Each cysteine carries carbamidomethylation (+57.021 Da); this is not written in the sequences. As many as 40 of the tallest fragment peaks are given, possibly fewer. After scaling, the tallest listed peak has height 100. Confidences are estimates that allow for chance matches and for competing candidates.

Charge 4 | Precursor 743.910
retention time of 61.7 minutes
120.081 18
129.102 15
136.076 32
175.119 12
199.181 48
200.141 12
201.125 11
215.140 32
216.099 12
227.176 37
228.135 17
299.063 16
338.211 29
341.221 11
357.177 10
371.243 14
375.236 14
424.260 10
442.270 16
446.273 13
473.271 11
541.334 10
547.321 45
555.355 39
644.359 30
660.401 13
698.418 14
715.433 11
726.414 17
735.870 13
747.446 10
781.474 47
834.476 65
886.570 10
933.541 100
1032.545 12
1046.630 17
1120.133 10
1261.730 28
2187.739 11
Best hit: [+42.0106]-DIERPTYTNLNRLIGQIVSSITASLR (highly likely, 90%)
Mods: acetylation on the N-terminus | Molecular formula: C129H218N38O42 | Calculated monoisotopic mass: 2971.6091 Da | Explained intensity: 37%
Fragment ions: immonium Y at 136.076; y1 at 175.119; QIV internal at 341.221; y3 at 375.236; y4 at 446.273; y5 at 547.321; y6 at 660.401; y7 at 747.446; y8 at 834.476; y9 at 933.541; y10 at 1046.630

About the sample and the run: The sample was sourced from Homo sapiens. Dissociation method: HCD.